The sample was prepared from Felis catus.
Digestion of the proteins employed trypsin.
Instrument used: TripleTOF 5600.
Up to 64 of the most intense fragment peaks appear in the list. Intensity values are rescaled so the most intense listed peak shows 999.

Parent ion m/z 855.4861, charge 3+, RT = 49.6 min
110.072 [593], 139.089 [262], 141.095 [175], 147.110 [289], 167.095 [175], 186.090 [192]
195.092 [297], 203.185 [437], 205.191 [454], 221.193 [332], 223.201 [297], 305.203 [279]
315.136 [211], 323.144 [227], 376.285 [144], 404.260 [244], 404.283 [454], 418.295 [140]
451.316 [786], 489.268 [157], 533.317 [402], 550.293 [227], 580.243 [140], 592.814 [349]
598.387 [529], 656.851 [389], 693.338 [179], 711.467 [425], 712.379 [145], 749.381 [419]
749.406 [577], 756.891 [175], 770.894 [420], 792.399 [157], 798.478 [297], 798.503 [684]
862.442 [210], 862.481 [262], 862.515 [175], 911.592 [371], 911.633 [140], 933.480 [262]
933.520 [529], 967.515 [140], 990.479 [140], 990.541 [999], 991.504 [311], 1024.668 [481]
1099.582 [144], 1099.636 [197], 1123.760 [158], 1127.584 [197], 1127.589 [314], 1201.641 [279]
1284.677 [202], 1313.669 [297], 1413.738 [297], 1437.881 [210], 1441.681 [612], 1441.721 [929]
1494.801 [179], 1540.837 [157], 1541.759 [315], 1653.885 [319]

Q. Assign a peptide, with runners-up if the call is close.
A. [+304.2054]-VETDLAGHGQEVLISLFK[+304.2054] [confident, 99%]

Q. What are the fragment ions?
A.
990.541,b7
1441.721,b11
451.316,y1
798.503,y4
110.072,imm H
749.406,b4
598.387,y2
933.520,b6
1024.668,y6
404.283,b1
711.467,y3
770.894,b12^2
533.317,b2
656.851,b10^2
911.592,y5
592.814,b9^2
1653.885,b13
1127.589,b8
862.481,b5
323.144,int. HGQ
1437.881,y10
1123.760,y7
376.285,a1